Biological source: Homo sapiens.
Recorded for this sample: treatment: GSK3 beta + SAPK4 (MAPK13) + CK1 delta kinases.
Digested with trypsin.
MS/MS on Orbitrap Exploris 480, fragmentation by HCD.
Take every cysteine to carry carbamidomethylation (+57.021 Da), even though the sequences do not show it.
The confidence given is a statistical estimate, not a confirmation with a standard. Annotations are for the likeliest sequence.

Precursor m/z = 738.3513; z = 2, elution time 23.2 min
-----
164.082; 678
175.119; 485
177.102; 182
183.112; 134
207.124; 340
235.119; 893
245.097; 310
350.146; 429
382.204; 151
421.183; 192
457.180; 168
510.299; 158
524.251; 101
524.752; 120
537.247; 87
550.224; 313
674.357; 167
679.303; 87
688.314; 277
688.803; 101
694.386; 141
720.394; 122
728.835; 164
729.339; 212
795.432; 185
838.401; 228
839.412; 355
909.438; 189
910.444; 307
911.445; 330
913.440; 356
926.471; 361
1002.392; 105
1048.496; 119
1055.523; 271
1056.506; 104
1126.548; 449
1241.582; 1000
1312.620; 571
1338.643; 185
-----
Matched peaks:
mz,ion
164.082,b1
175.119,y1
207.124,a2
235.119,b2
350.146,b3
421.183,b4
550.224,b5
694.386,y6
729.339,parent-H2O 2+
795.432,y7
926.471,y8
1002.392,b9
1055.523,y9
1126.548,y10
1241.582,y11
1312.620,y12
ID: [+26.0157]-HADAEMTGYVVTR [0.85]
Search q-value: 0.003; Source protein: Mitogen-activated protein kinase 13 (MAPK13, O15264); Protein positions: 174-186; Neutral mass: 1474.688 Da; Order not fixed by the main ion series: G8-Y9, V10-T12